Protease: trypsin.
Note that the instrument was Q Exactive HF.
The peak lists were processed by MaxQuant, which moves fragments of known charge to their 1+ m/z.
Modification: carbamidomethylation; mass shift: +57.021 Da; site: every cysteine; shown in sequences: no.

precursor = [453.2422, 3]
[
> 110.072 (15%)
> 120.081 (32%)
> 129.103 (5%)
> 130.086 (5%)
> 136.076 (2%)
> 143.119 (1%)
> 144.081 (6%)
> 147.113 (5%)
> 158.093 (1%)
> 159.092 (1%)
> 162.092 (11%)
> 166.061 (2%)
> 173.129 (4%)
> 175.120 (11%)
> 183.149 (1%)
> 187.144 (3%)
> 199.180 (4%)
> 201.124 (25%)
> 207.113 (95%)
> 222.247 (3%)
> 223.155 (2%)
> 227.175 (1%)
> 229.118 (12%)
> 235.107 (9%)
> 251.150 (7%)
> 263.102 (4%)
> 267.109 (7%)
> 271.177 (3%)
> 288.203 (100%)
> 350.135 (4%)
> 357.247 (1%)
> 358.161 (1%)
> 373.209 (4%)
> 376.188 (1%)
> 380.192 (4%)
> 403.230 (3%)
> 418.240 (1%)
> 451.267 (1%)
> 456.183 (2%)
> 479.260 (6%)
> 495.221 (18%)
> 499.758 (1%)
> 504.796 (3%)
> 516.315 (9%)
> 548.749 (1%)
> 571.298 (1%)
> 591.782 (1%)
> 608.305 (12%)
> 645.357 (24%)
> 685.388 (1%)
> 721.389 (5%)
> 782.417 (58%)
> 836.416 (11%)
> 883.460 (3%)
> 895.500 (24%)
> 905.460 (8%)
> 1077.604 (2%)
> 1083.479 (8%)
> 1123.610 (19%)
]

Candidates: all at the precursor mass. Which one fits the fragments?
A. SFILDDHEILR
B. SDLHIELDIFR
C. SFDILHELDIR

C

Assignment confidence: 0.99
Interpreted peaks:
* 175.12 = y1
* 288.20 = y2
* 403.23 = y3
* 516.32 = y4
* 645.36 = y5
* 782.42 = y6
* 895.50 = y7
* 504.80 = y8^2
* 1123.61 = y9
* 235.11 = b2
* 350.14 = b3
* 158.09 = y1-NH3
* 271.18 = y2-NH3
* 207.11 = a2
* 199.18 = int(IL-CO)
* 201.12 = int(DI-CO)
* 223.16 = int(LH-CO)
* 227.18 = int(IL)
* 229.12 = int(DI)
* 251.15 = int(LH)
* 263.10 = int(FD)
* 267.11 = int(HE)
* 358.16 = int(ELD)
* 376.19 = int(FDI)
* 380.19 = int(LHE)
* 479.26 = int(DILH)
* 495.22 = int(HELD)
* 110.07 = H immonium
* 120.08 = F immonium